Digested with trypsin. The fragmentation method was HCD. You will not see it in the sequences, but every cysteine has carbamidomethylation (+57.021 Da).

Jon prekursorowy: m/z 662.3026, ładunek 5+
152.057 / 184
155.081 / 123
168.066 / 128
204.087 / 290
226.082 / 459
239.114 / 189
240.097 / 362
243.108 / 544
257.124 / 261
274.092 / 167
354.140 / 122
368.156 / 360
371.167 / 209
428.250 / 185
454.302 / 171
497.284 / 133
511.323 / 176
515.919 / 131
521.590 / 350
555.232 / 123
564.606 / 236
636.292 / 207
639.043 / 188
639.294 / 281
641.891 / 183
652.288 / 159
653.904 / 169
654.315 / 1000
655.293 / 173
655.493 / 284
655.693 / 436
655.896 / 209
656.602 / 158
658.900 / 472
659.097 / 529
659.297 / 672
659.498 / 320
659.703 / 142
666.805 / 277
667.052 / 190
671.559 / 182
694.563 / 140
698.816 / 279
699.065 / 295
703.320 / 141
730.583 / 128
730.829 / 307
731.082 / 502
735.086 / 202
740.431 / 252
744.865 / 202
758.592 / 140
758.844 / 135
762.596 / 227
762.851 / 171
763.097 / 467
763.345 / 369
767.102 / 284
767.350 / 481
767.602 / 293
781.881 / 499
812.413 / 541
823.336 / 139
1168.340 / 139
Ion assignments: 226.082 is b2-NH3, 243.108 is b2, 354.140 is b3-NH3, 371.167 is b3, 454.302 is y4, 511.323 is y5, 521.590 is y15^3+, 658.900 is precursor-NH3^5+, 659.097 is precursor-NH3^5+ isotope, 659.297 is precursor-NH3^5+ 2nd isotope, 659.498 is precursor-NH3^5+ 3rd isotope, 740.431 is y7, 781.881 is y15^2+
Putative peptide: NQQQQQGNNHTN[Deamidated]GTGHPGNQDSSHTQGPPLK 0.35 or NQQQQQGNN[Deamidated]HTNGTGHPGNQDSSHTQGPPLK 0.05 or NQQQQQGN[Deamidated]NHTNGTGHPGNQDSSHTQGPPLK 0.05
Precursor neutral mass: 3306.477 Da